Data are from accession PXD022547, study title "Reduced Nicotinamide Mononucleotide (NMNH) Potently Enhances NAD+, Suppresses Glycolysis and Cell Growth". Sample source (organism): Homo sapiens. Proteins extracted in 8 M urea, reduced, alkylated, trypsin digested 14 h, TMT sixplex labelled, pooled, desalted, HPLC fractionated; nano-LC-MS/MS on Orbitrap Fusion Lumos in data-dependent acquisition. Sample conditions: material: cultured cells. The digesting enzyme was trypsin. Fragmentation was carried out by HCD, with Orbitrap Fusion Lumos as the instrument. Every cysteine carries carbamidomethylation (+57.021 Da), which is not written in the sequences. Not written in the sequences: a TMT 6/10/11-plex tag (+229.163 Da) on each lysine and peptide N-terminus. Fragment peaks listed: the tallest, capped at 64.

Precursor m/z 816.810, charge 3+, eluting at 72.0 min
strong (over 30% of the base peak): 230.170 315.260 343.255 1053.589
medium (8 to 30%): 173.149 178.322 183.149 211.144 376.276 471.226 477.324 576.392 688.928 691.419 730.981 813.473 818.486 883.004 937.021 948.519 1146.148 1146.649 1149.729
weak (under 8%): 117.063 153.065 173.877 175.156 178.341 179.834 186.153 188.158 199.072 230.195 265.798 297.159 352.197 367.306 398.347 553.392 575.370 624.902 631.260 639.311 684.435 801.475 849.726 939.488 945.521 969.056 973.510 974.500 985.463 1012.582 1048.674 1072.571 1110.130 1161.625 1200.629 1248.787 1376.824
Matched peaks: y1 (376.276), y2 (477.324), y3 (576.392), y4 (691.419), y5 (1048.674), y6 (1149.729), y6 2+ (575.370), y7 (1248.787), y7 2+ (624.902), y8 2+ (688.928), y10 2+ (818.486), y11 2+ (883.004), y12 2+ (948.519), y14 2+ (1053.589), b1 (343.255), b3 (553.392), b4 (684.435), b5 (813.473), b6 (973.510), b7 (1072.571), b8 (1200.629), b12 2+ (937.021), a1 (315.260), internal PL-CO (183.149), internal PL (211.144), internal PLME (471.226), internal PLMEC (631.260), intact tag (230.170)
Candidates:
  LPLMECVQVTKDVTK: 99%
Mods: only the fixed ones | Formula: C100[13C]12H193N22[15N]3O30S2 | Monoisotopic mass: 2447.4100 Da | Matched intensity: 71% | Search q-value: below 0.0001 | Observed mass: 2447.408 Da | Stretches of unproven order: P2-L3